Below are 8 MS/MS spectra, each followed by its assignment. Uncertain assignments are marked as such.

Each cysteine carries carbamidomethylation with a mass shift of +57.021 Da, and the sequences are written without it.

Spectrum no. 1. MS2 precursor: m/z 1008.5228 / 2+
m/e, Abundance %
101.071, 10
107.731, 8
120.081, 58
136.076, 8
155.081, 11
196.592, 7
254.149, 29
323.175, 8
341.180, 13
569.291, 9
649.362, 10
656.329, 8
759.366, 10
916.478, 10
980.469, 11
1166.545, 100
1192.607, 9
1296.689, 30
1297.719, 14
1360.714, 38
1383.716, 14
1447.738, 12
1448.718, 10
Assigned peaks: y8+ = 980.47; y10+ = 1192.61; y12+ = 1360.71; y13+ = 1447.74; b6+ = 569.29; b7+ = 656.33
Suggested sequence: LSDPGVSPAVLSLEM[Oxidation]LTDR
Estimated probability: 0.60
Could also be: -

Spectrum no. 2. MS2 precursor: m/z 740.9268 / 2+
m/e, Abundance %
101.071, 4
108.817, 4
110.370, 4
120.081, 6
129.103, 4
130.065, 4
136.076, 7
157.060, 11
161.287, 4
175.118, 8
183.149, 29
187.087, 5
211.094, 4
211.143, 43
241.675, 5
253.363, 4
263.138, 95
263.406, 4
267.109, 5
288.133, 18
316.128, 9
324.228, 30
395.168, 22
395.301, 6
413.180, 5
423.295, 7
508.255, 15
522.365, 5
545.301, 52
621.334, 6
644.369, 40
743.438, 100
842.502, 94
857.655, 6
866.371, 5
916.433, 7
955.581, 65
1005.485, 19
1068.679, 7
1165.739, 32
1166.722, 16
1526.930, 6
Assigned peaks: y1+ = 175.12; y5+ = 545.30; y6+ = 644.37; y7+ = 743.44; y8+ = 842.50; y9+ = 955.58; y10+ = 1068.68; b2+ = 316.13; b3+ = 413.18; b3-H2O+ = 395.17; b4-H2O+ = 508.26; b5-H2O+ = 621.33; a2+ = 288.13; int PL-CO = 183.15; int PL = 211.14; int PLL = 324.23; int PLLV = 423.30; int PLLVV = 522.37
Suggested sequence: EWPLLVVVPSSVR
Estimated probability: 0.99
Could also be: -
Mods: none; Chemical formula: C70H113N17O18; Calculated monoisotopic mass: 1479.8449 Da; Protein: SWI/SNF-related matrix-associated actin-dependent regulator of chromatin subfamily A-like protein 1 (SMARCAL1, Q9NZC9); Residues the ladder does not order: E1-W2, P9-V12

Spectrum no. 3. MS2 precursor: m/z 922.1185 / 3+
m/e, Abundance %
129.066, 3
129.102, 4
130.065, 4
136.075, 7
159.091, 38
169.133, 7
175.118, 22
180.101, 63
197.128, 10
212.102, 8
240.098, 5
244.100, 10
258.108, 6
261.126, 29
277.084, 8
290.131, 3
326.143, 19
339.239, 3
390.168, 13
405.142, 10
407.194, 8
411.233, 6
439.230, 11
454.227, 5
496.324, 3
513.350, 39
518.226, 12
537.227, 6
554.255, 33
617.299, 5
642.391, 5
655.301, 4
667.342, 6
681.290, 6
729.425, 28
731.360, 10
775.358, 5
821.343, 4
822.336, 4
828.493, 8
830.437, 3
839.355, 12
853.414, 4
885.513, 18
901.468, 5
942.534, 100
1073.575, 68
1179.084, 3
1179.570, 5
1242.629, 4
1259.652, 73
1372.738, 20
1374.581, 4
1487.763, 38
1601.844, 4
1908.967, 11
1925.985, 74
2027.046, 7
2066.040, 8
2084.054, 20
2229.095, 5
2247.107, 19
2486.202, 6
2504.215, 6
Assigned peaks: y1+ = 175.12; y4+ = 513.35; y5+ = 642.39; y6+ = 729.43; y7+ = 828.49; y8+ = 885.51; y9+ = 942.53; y10+ = 1073.58; y11+ = 1259.65; y12+ = 1372.74; y13+ = 1487.76; y17+ = 1925.99; y18+ = 2027.05; y19+ = 2084.05; y20+ = 2247.11; y22+ = 2504.22; b2+ = 261.13; b3+ = 390.17; b4+ = 518.23; b5+ = 681.29; b7+ = 839.36; y4-NH3+ = 496.32; y11-NH3+ = 1242.63; y17-NH3+ = 1908.97; y19-H2O+ = 2066.04; y20-H2O+ = 2229.10; y21-H2O++ = 1179.08; y21-NH3++ = 1179.57; y22-H2O+ = 2486.20; b2-CH4SO+ = 197.13; b4-CH4SO+ = 454.23; b7-CH4SO+ = 775.36; b7-H2O+ = 821.34; b7-NH3+ = 822.34; int PN = 212.10; int EQ-H2O = 240.10; int EQ = 258.11; int M[Oxidation]E = 277.08; int PNN = 326.14; int PLK = 339.24; int M[Oxidation]EQ = 405.14; int PNNI = 439.23; int PNNID = 554.26; int PNNIDI = 667.34; immonium Y = 136.08; immonium W = 159.09
Suggested sequence: LM[Oxidation]EQYGTPNNIDIWMGGVSEPLKR
Estimated probability: 0.99
Could also be: -
Mods: oxidation on M2; Chemical formula: C121H190N32O38S2; Calculated monoisotopic mass: 2763.3360 Da; Protein: Myeloperoxidase (MPO, P05164); Residues the ladder does not order: L1-M2, P8-I11, P21-K23

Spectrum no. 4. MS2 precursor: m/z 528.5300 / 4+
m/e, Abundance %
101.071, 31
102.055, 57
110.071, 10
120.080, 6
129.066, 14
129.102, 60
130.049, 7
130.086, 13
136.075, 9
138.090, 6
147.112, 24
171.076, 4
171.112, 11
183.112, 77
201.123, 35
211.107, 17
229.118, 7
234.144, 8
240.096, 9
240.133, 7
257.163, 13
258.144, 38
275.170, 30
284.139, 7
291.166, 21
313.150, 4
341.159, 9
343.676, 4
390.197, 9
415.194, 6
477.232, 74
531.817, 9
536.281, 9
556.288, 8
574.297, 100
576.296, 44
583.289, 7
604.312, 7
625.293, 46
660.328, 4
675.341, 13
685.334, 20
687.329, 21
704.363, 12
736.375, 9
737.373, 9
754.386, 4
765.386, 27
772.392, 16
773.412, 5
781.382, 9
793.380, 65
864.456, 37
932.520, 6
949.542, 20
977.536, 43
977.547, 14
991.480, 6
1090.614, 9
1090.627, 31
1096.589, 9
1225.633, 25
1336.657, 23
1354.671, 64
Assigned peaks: y1+ = 147.11; y2+ = 275.17; y2++ = 138.09; y3+ = 390.20; y4+ = 477.23; y5+ = 576.30; y6+ = 704.36; b7+ = 864.46; b8+ = 977.54; b9+ = 1090.63; y1-H2O+ = 129.10; y1-NH3+ = 130.09; y2-H2O+ = 257.16; y2-NH3+ = 258.14; y6-NH3+ = 687.33; y6-H2O++ = 343.68; a8+ = 949.54; immonium Q = 101.07; immonium E = 102.06; immonium H = 110.07
Suggested sequence: LKEVHEQLLSTEQVSDQK
Estimated probability: 0.99
Could also be: -
Mods: none; Chemical formula: C90H151N25O33; Calculated monoisotopic mass: 2110.0906 Da; Protein: Multimerin-1 (MMRN1, Q13201); Residues the ladder does not order: L1-Q7, S10-E12

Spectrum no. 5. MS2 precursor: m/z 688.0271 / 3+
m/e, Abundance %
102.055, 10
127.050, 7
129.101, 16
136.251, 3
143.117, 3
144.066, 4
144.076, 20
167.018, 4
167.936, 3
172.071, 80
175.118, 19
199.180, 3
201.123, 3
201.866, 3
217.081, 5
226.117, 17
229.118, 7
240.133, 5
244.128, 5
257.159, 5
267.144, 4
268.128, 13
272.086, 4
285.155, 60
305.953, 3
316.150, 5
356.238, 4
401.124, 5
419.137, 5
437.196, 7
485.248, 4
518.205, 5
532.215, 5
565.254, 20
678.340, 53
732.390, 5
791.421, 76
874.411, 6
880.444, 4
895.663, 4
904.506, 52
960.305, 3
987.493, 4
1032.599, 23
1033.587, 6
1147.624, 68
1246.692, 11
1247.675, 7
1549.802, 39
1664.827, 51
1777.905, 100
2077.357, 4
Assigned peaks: y1+ = 175.12; y3+ = 437.20; y4+ = 565.25; y5+ = 678.34; y6+ = 791.42; y7+ = 904.51; y8+ = 1032.60; y9+ = 1147.62; y10+ = 1246.69; y13+ = 1549.80; y14+ = 1664.83; y15+ = 1777.91; b2+ = 172.07; b3+ = 285.16; y15-H2O++ = 880.44; b3-H2O+ = 267.14; b3-NH3+ = 268.13; a2+ = 144.08; a3+ = 257.16; int LD-CO = 201.12; int SE = 217.08; int LD = 229.12; int DK = 244.13; int LDS = 316.15; int DSSE = 419.14; immonium E = 102.06
Suggested sequence: NGILDSSEVDKIILQMMR
Estimated probability: 0.99
Could also be: -
Mods: none; Chemical formula: C87H152N24O29S2; Calculated monoisotopic mass: 2061.0598 Da; Protein: Diacylglycerol kinase alpha (DGKA, P23743); Residues the ladder does not order: N1-G2, S6-E8

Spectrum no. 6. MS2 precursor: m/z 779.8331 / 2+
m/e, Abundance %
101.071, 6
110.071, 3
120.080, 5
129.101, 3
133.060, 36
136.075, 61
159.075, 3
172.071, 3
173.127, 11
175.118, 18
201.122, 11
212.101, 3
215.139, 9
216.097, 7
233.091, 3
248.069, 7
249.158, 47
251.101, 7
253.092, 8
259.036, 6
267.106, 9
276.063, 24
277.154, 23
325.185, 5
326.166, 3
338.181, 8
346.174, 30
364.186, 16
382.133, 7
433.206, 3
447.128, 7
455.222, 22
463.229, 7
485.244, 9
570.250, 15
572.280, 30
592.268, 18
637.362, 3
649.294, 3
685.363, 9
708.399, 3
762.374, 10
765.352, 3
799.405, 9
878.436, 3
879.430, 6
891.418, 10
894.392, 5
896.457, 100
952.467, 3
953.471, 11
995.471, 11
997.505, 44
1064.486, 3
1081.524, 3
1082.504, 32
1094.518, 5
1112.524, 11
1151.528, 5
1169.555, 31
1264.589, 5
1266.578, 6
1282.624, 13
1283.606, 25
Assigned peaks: y1+ = 175.12; y2+ = 338.18; y3+ = 485.24; y4+ = 572.28; y5+ = 685.36; y6+ = 799.41; y7+ = 896.46; y8+ = 997.51; y9+ = 1112.52; y10+ = 1169.56; y11+ = 1283.61; b2+ = 276.06; b4+ = 447.13; y7-H2O+ = 878.44; y7-NH3+ = 879.43; y9-H2O+ = 1094.52; y10-H2O+ = 1151.53; y11-NH3+ = 1266.58; a2+ = 248.07; int NG = 172.07; int LS-CO = 173.13; int LS = 201.12; int PN = 212.10; int PNL = 325.19; immonium F = 120.08; immonium Y = 136.08
Suggested sequence: DCNGDTPNLSFYR
Estimated probability: 0.99
Could also be: -
Mods: only the fixed ones; Chemical formula: C65H95N19O24S; Calculated monoisotopic mass: 1557.6518 Da; Protein: Opioid growth factor receptor (OGFR, Q9NZT2); Residues the ladder does not order: D1-C2

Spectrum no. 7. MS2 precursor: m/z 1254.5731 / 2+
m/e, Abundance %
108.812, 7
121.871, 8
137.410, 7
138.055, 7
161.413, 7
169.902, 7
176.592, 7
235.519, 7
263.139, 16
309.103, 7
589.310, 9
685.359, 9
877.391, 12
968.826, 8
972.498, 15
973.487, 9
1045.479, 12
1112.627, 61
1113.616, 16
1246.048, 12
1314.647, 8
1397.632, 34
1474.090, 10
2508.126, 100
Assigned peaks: y7+ = 877.39; y9+ = 1045.48; b2+ = 263.14; b6+ = 685.36; parent-NH3++ = 1246.05; parent+ = 2508.13
Suggested sequence: YVVVSHTAGSSCNTPASCQQQAR
Estimated probability: 0.60
Could also be: -

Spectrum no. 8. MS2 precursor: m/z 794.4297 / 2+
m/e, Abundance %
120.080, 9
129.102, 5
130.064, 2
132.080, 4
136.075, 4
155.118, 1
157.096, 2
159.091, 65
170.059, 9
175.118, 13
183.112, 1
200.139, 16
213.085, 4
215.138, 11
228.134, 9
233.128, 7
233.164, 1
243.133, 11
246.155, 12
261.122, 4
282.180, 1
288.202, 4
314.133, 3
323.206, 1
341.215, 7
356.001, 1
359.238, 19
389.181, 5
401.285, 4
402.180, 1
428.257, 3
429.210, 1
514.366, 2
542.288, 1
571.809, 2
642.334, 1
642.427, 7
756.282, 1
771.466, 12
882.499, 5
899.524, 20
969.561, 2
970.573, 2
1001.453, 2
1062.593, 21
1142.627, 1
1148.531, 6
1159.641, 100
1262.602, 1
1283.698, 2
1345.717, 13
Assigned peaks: y1+ = 175.12; y2+ = 288.20; y3+ = 401.29; y4+ = 514.37; y5+ = 642.43; y6+ = 771.47; y7+ = 899.52; y8+ = 1062.59; y9+ = 1159.64; y10+ = 1345.72; b2+ = 243.13; b3+ = 429.21; y7-NH3+ = 882.50; y9-NH3++ = 571.81; a2+ = 215.14; int PY-CO = 233.13; int PY = 261.12; int PYQ = 389.18; immonium Y = 136.08; immonium W = 159.09
Suggested sequence: LEWPYQEQLLLR
Estimated probability: 0.99
Could also be: -
Mods: none; Chemical formula: C75H114N18O20; Calculated monoisotopic mass: 1586.8457 Da; Protein: Heparanase (HPSE, Q9Y251); Residues the ladder does not order: L1-E2

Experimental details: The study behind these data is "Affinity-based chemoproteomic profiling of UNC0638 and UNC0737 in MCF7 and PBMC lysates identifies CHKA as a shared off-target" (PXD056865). Sample organism: Homo sapiens. Affinity-based chemoproteomics was used to find protein targets of the G9a/GLP inhibitor UNC0638 and its inactive control UNC0737. A biotinylated UNC0638 analogue on streptavidin beads enriched binders from MCF7 or PBMC lysates pre-incubated with DMSO, UNC0638 or UNC0737 as competitors. Protein digestion was performed with trypsin. MS used: Q Exactive. The peak lists were processed by MaxQuant, which moves fragments of known charge to their 1+ m/z.